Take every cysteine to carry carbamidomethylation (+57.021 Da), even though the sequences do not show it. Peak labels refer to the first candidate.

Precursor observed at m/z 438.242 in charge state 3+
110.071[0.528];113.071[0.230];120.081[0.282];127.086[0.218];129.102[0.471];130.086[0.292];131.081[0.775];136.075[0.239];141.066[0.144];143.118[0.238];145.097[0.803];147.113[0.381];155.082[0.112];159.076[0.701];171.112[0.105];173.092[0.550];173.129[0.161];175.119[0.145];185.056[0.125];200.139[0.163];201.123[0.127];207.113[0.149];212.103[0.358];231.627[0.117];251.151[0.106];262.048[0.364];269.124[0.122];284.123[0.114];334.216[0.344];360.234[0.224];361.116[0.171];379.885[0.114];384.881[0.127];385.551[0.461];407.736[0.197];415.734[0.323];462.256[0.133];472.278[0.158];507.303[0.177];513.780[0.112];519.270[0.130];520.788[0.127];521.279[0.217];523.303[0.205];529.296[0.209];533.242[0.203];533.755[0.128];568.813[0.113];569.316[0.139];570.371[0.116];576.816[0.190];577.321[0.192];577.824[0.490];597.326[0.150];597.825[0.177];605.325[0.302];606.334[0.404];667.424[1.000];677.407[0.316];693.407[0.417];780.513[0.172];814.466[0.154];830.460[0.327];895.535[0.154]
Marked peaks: {"y1": 147.113, "y3": 360.234, "y4": 507.303, "y6": 677.407, "y7": 830.460, "y7 2+": 415.734, "y8 2+": 472.278, "y9 2+": 529.296, "y10 2+": 577.824, "y10 3+": 385.551, "y11 2+": 606.334, "b2": 159.076, "y1-H2O": 129.102, "y1-NH3": 130.086, "y9-NH3 2+": 520.788, "y10-NH3 2+": 569.316, "y11-NH3 2+": 597.825, "b2-H2O": 141.066, "a2": 131.081, "GPN internal": 269.124, "immonium H": 110.071, "immonium F": 120.081}
Peptide matches:
* TGPNLH[Oxidation]GLFGRK (fair)
Observed mass: 1311.704 Da

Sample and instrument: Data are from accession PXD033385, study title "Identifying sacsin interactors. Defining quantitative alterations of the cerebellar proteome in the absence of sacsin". The study's record names Homo sapiens and Mus musculus. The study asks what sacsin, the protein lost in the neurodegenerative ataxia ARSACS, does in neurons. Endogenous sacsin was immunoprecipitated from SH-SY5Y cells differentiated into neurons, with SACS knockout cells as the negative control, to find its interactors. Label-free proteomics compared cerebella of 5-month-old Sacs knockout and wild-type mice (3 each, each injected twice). Recorded for this sample: strain: C57BL/6; material: cerebellum; genotype: wild type; extract: whole tissue lysate (8 M urea); method: Orbitrap Exploris 480. Digested with trypsin. Fragmented using HCD.